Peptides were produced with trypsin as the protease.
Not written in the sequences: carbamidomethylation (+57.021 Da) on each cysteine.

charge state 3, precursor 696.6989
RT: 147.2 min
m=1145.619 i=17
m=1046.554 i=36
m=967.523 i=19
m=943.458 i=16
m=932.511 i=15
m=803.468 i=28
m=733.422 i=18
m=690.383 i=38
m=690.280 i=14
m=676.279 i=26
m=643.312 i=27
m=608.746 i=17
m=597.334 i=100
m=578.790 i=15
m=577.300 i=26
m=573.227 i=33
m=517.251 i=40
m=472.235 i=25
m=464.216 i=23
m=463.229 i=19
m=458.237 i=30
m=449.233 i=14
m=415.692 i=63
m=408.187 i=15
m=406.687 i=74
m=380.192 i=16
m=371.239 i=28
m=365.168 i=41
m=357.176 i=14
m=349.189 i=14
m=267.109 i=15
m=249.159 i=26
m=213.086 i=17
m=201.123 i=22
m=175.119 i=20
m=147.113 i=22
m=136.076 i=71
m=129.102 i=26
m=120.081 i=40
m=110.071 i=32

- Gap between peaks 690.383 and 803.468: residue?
  Gap of 113.085 observed, consistent with residue mass 113.084 for leucine or isoleucine (L/I).

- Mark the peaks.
  y1 +K (147.11); y3 +AM (349.19); y4 +D (464.22); y5 +I (577.30); y6 +L (690.38); y7 +I (803.47); y8 +E (932.51); y9 +N (1046.55); y10 +V (1145.62); b2 +HE (267.11); b3 +I (380.19); b4 +H (517.25); b6²⁺ +PD (365.17); b7²⁺ +T (415.69); b8 +I (943.46); b8²⁺ (472.24); b10²⁺ +VN (578.79); b11²⁺ +E (643.31); y1-H2O (129.10); b7-H2O²⁺ (406.69); b8-H2O²⁺ (463.23); internal-PD (213.09); internal-NEI (357.18); immonium H (110.07)

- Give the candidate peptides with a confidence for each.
  HEIHPDTIVNEILIDAMK (99%)

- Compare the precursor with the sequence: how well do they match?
  The mass error is +1.3 ppm, as the calculated m/z is 696.6980.

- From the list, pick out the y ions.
  y1, y3, y4, y5, y6, y7, y8, y9 and y10.